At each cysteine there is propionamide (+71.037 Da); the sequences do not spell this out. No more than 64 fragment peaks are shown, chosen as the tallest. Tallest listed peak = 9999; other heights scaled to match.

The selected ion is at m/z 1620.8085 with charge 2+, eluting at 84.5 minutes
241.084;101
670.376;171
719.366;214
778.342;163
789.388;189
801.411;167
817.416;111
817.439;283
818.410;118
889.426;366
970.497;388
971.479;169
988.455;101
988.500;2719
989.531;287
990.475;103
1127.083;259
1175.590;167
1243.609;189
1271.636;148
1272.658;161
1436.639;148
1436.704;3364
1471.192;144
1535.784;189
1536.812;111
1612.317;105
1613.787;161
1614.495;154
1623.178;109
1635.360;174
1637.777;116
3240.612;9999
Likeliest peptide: VLSSSGSEAAVPSVCFLVPPPNQEAQEAVTR (tentative)
Fragment assignments: 889.426: b10; 970.497: b11-H2O; 988.500: b11; 1127.083: y20++; 1271.636: b14; 1436.704: y13; 1535.784: y14; 1612.317: p-NH3++; 3240.612: p

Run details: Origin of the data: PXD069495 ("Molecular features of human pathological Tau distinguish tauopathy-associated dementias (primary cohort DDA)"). Organism(s): Homo sapiens. Sample details: material: cerebral cortex; clinical group: Alzheimer disease; extract: sarkosyl-insoluble fraction. Cleaved with trypsin. Instrument = timsTOF Pro.